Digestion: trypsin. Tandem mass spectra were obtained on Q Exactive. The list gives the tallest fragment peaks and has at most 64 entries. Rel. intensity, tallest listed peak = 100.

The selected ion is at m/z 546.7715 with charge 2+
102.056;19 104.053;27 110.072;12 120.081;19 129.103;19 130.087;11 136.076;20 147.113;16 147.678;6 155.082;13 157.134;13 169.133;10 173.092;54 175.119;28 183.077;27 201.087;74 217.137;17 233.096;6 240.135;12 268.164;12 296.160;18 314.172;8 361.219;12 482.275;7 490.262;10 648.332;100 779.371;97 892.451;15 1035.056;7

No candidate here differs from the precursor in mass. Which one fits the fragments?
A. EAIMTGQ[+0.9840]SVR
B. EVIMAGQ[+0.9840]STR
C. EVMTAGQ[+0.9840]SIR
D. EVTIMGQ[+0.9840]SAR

A, i.e. EAIMTGQ[+0.9840]SVR.

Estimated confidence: firm
Identified fragments:
102.056 → a1
104.053 → imm. M
173.092 → a2
175.119 → y1
183.077 → b2-H2O
201.087 → b2
233.096 → internal MT
296.160 → b3-H2O
314.172 → b3
361.219 → y3
490.262 → y4
648.332 → y6
779.371 → y7
892.451 → y8